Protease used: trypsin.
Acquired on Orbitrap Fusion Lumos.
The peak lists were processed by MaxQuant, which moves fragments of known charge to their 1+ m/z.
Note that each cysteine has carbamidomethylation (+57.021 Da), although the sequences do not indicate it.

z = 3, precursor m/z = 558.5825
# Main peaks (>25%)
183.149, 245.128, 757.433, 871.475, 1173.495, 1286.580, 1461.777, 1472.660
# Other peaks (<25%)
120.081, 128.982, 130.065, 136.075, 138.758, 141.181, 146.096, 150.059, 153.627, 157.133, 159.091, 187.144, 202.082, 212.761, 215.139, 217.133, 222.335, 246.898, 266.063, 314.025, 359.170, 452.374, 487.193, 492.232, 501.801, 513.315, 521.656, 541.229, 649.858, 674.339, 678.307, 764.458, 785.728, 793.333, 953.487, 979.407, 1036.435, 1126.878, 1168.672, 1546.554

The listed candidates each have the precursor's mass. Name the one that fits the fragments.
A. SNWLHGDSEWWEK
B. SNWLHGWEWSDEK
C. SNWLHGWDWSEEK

Which one? C, SNWLHGWDWSEEK. In terms of matched b and y ions, the counts are 6 for A, 7 for B and 9 for C.

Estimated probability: 99%
Peaks accounted for: 492.232 -> y(4); 678.307 -> y(5); 793.333 -> y(6); 979.407 -> y(7); 1036.435 -> y(8); 1173.495 -> y(9); 1286.580 -> y(10); 1472.660 -> y(11); 202.082 -> b(2); 159.091 -> immonium W